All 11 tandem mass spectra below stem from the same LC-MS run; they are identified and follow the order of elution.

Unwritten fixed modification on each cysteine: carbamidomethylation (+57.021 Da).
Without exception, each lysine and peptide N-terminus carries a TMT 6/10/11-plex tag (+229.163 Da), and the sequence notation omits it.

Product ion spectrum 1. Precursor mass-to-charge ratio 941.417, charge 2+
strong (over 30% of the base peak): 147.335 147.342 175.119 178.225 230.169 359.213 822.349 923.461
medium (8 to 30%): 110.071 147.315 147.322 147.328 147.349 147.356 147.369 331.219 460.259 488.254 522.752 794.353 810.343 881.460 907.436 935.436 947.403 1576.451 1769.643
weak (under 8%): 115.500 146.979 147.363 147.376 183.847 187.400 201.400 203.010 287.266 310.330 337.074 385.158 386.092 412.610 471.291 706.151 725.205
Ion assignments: {"y1 +R": 175.119, "y7": 810.343, "y8 +H": 947.403, "b1 +E": 359.213, "b2 +E": 488.254, "b5 +SSC": 822.349, "b6 +I": 935.436, "a1": 331.219, "a2": 460.259, "a5": 794.353, "a6": 907.436, "immonium H": 110.071, "cleaved tag": 230.169}
Candidate peptides: {"EESSCIHSSCTAER": "90%"}
Modified residues: only the fixed ones
Order taken from the database: S3-C5, S8-E13

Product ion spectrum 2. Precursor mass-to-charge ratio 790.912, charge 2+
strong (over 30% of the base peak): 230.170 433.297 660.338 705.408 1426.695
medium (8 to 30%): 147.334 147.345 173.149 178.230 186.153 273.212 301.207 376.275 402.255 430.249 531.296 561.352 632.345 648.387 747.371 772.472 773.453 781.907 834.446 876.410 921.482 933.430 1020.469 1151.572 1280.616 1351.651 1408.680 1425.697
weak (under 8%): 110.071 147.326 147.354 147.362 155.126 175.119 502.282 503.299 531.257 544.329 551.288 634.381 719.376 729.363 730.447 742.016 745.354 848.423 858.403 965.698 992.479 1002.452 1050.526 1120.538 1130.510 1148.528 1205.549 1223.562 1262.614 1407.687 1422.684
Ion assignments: {"y1 +K": 376.275, "y2 +G": 433.297, "y3 +Q": 561.352, "y4 +S": 648.387, "y5 +G": 705.408, "y6 +E": 834.446, "y7 +S": 921.482, "y8 +E": 1050.526, "y9 +T": 1151.572, "y10 +E": 1280.616, "b1 +A": 301.207, "b2 +E": 430.249, "b3 +T": 531.296, "b4 +E": 660.338, "b5 +S": 747.371, "b6 +E": 876.410, "b7 +G": 933.430, "b8 +S": 1020.469, "b9 +Q": 1148.528, "b10 +G": 1205.549, "y3-NH3": 544.329, "y10-H2O": 1262.614, "b5-H2O": 729.363, "b6-H2O": 858.403, "b8-H2O": 1002.452, "b9-H2O": 1130.510, "a1": 273.212, "a2": 402.255, "a3": 503.299, "a4": 632.345, "a5": 719.376, "a6": 848.423, "precursor-H2O++": 781.907, "cleaved tag": 230.170}
Candidate peptides: {"AETESEGSQGK": "99%"}
Modified residues: only the fixed ones
Order taken from the database: none

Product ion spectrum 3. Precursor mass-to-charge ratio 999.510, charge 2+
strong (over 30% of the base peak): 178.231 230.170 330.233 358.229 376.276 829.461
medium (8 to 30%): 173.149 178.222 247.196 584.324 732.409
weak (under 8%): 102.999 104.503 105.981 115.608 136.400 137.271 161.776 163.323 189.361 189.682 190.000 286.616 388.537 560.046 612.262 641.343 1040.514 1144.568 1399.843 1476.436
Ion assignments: {"y1 +K": 376.276, "y5": 732.409, "y6 +P": 829.461, "y9 +GEE": 1144.568, "b1 +Q": 358.229, "b3 +PE": 584.324, "b4 +G": 641.343, "b9": 1040.514, "a1": 330.233, "cleaved tag": 230.170}
Candidate peptides: {"QPEGAAAGEEPPSGDK": "99%"}
Modified residues: only the fixed ones
Order taken from the database: P2-E3, G8-E9, P12-D15

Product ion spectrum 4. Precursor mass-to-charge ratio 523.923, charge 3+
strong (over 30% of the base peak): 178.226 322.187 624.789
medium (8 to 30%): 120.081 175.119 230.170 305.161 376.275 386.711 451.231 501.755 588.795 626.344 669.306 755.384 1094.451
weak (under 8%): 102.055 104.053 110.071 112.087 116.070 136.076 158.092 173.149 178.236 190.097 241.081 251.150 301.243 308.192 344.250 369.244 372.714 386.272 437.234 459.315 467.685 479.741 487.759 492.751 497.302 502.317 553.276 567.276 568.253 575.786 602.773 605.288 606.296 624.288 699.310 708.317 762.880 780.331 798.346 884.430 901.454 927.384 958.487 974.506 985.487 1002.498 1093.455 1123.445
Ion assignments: {"y1 +R": 175.119, "y2 +F": 322.187, "y4 +MD": 568.253, "y5 +T": 669.306, "y6 +E": 798.346, "y7 +E": 927.384, "b1 +R": 386.272, "b4++ +QEE": 386.711, "b5 +E": 901.454, "b5++": 451.231, "b6 +T": 1002.498, "b6++": 501.755, "b7++ +M": 567.276, "b8++ +D": 624.789, "y1-NH3": 158.092, "y2-NH3": 305.161, "y6-H2O": 780.331, "b2-NH3": 497.302, "b3-NH3": 626.344, "b4-NH3": 755.384, "b5-NH3": 884.430, "b6-NH3": 985.487, "b6-H2O++": 492.751, "a6": 974.506, "immonium E": 102.055, "immonium M": 104.053, "immonium R-NH3": 112.087, "immonium F": 120.081, "cleaved tag": 230.170}
Candidate peptides: {"RQEEETMDFR": "99%"}
Modified residues: only the fixed ones
Order taken from the database: Q2-E3

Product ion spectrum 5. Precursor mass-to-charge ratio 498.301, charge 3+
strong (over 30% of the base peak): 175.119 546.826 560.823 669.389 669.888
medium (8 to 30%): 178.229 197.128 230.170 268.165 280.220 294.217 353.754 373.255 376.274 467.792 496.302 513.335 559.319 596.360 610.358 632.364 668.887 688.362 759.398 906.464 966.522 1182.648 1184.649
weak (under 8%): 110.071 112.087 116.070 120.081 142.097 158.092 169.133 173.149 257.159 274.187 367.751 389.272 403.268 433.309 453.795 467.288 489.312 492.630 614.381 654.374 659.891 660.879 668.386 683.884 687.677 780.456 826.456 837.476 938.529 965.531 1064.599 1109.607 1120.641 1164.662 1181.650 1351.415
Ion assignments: {"y1 +R": 175.119, "y2 +V": 274.187, "y3 +V": 373.255, "y5 +GE": 559.319, "y6 +E": 688.362, "y7 +A": 759.398, "y8 +F": 906.464, "b1++ +K": 294.217, "b2++ +F": 367.751, "b3++ +A": 403.268, "b4++ +E": 467.792, "b5++ +G": 496.302, "b6 +E": 1120.641, "b6++": 560.823, "b7++ +V": 610.358, "b8++ +V": 659.891, "y1-NH3": 158.092, "y2-NH3": 257.159, "precursor-NH3+++": 492.630, "immonium R-NH3": 112.087, "immonium F": 120.081, "cleaved tag": 230.170}
Candidate peptides: {"KFAEGEVVR": "99%"}
Modified residues: only the fixed ones
Order taken from the database: none

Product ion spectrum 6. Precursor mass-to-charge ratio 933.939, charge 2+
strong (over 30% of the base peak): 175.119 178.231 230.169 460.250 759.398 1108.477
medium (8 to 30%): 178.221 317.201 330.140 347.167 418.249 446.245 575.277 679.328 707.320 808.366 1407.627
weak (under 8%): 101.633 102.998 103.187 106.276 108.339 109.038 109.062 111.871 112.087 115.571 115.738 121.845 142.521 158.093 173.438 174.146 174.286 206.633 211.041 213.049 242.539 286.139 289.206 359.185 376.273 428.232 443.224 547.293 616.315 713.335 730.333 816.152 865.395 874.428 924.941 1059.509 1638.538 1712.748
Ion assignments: {"y1 +R": 175.119, "y3 +GD": 347.167, "y4 +L": 460.250, "y5 +D": 575.277, "y7 +LA": 759.398, "y8 +D": 874.428, "y10 +GQ": 1059.509, "b1 +S": 317.201, "b2 +E": 446.245, "b3 +T": 547.293, "b4 +C": 707.320, "b5 +T": 808.366, "b6 +G": 865.395, "b8 +QD": 1108.477, "b11 +LAD": 1407.627, "y1-NH3": 158.093, "y3-NH3": 330.140, "y4-NH3": 443.224, "b2-H2O": 428.232, "a1": 289.206, "a2": 418.249, "a4": 679.328, "precursor-H2O++": 924.941, "int(DLG)": 286.139, "immonium R-NH3": 112.087, "cleaved tag": 230.169}
Candidate peptides: {"SETCTGQDLADLGDR": "99%"}
Modified residues: only the fixed ones
Order taken from the database: L9-A10, G13-D14

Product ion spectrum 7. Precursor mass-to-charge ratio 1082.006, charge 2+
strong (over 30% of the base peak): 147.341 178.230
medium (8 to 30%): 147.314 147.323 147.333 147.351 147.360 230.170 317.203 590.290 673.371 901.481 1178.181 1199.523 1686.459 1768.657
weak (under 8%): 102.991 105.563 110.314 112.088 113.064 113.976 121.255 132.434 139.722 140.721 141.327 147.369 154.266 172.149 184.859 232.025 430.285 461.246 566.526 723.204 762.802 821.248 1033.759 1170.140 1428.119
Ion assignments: {"y4": 461.246, "y5 +E": 590.290, "b1 +S": 317.203, "b2 +L": 430.285, "b4 +QD": 673.371, "b6 +LD": 901.481, "immonium R-NH3": 112.088, "cleaved tag": 230.170}
Candidate peptides: {"SLQDLDM(ox)PSPEDEGQTR": "90%"}
Modified residues: oxidation on M7
Order taken from the database: Q3-D4, L5-D6, M7-D12, G14-R17

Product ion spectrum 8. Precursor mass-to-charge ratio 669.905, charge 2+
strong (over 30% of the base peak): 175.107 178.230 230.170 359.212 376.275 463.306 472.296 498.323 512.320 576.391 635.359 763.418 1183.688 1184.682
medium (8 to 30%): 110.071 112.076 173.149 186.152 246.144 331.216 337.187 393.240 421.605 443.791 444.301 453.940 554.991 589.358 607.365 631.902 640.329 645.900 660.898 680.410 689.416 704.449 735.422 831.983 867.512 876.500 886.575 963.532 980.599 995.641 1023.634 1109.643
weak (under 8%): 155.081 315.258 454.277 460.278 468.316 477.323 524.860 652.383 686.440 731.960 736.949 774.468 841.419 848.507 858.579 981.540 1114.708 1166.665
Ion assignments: {"y1 +K": 376.275, "y2 +S": 463.306, "y3 +L": 576.391, "y4 +Q": 704.449, "y5 +Y": 867.512, "y6 +L": 980.599, "b1 +E": 359.212, "b2 +L": 472.296, "b3 +Y": 635.359, "b4 +Q": 763.418, "b5 +L": 876.500, "b6 +S": 963.532, "y4-H2O": 686.440, "a1": 331.216, "a2": 444.301, "a3": 607.365, "a4": 735.422, "a5": 848.507, "precursor-H2O++": 660.898, "cleaved tag": 230.170}
Candidate peptides: {"ELYQLSK": "99%"}
Modified residues: only the fixed ones
Order taken from the database: none

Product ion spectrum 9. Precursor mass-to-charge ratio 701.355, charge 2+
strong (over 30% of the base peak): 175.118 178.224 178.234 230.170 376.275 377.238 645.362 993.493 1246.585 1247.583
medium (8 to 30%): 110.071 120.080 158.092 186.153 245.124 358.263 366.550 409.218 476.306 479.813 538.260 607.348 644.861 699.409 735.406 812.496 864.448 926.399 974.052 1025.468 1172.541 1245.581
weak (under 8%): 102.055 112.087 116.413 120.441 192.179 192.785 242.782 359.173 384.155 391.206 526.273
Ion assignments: {"y1 +R": 175.118, "y3 +FS": 409.218, "y4 +E": 538.260, "y7 +MQE": 926.399, "y8 +V": 1025.468, "b1 +F": 377.238, "b2 +V": 476.306, "b3 +M": 607.348, "b4 +Q": 735.406, "b5 +E": 864.448, "b6 +E": 993.493, "y1-NH3": 158.092, "y2-NH3": 245.124, "y3-H2O": 391.206, "int(VMQ)": 359.173, "immonium E": 102.055, "immonium R-NH3": 112.087, "immonium F": 120.080, "cleaved tag": 230.170}
Candidate peptides: {"FVMQEEFSR": "99%"}
Modified residues: only the fixed ones
Order taken from the database: F7-S8

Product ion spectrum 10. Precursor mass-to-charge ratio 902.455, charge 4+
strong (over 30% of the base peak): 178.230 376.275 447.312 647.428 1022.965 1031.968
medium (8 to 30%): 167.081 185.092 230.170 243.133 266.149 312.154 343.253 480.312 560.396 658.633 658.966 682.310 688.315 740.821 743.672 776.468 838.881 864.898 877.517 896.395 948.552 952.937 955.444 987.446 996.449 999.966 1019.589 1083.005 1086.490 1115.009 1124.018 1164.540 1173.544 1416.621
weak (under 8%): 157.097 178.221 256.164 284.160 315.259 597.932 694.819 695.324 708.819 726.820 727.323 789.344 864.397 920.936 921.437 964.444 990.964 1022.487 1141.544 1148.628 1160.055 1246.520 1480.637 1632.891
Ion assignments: {"y1 +K": 376.275, "y2 +A": 447.312, "y3 +L": 560.396, "y4 +S": 647.428, "y5 +E": 776.468, "y6 +T": 877.517, "y7 +A": 948.552, "y8 +A": 1019.589, "y9 +E": 1148.628, "b1 +I": 343.253, "b2 +H": 480.312, "b7": 1086.490, "b8 +C": 1246.520, "b10 +PH": 1480.637, "b10++": 740.821, "b11++ +P": 789.344, "b12++ +V": 838.881, "b13++ +D": 896.395, "b13+++": 597.932, "b14++ +L": 952.937, "b15++ +S": 996.449, "b16++ +A": 1031.968, "b16+++": 688.315, "b18++ +PS": 1124.018, "b19++ +V": 1173.544, "b7-CH4SO": 1022.487, "b16-H2O++": 1022.965, "b18-H2O++": 1115.009, "b19-H2O++": 1164.540, "a1": 315.259, "int(PS-CO)": 157.097, "int(PS-H2O)": 167.081, "int(PS)": 185.092, "int(LE)": 243.133, "int(PSV-H2O)": 266.149, "int(PSV)": 284.160, "int(PVD)": 312.154, "cleaved tag": 230.170}
Candidate peptides: {"IHSM(ox)CPDCPHPVDLSAPSVLEAATESLAK": "99%"}
Modified residues: oxidation on M4
Order taken from the database: S3-D7, P9-H10, P17-S18

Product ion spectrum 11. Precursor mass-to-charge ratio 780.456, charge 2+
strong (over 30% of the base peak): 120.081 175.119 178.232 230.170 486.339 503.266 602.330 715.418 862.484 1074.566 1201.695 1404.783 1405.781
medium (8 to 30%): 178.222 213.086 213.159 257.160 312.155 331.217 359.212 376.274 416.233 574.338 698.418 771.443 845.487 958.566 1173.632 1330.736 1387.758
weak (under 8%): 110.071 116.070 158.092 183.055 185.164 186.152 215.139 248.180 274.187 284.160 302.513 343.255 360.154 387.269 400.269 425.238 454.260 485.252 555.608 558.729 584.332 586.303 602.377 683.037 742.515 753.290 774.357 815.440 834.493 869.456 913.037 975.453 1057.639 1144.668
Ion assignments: {"y1 +R": 175.119, "y2 +V": 274.187, "y3 +L": 387.269, "y4 +V": 486.339, "y6 +PD": 698.418, "y7 +F": 845.487, "y8 +L": 958.566, "y9 +V": 1057.639, "y10 +S": 1144.668, "y11 +G": 1201.695, "b1 +E": 359.212, "b2 +G": 416.233, "b3 +S": 503.266, "b4 +V": 602.330, "b5 +L": 715.418, "b6 +F": 862.484, "b8 +PD": 1074.566, "b9 +V": 1173.632, "y1-NH3": 158.092, "y2-NH3": 257.160, "b3-H2O": 485.252, "a1": 331.217, "a4": 574.338, "a6": 834.493, "precursor-H2O++": 771.443, "int(VL-CO)": 185.164, "int(PD)": 213.086, "int(VL)": 213.159, "int(PDV)": 312.155, "int(FPD)": 360.154, "int(PDVL)": 425.238, "immonium F": 120.081, "cleaved tag": 230.170}
Candidate peptides: {"EGSVLFPDVLVR": "99%"}
Modified residues: only the fixed ones
Order taken from the database: P7-D8

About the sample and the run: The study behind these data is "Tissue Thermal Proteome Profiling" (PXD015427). Sample origin: Rattus norvegicus. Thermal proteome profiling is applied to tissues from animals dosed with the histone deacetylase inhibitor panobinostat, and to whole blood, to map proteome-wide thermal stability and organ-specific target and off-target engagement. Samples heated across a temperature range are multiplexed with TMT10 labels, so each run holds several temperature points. The proteins had been digested by trypsin. Spectra from Q Exactive, fragmentation method HCD.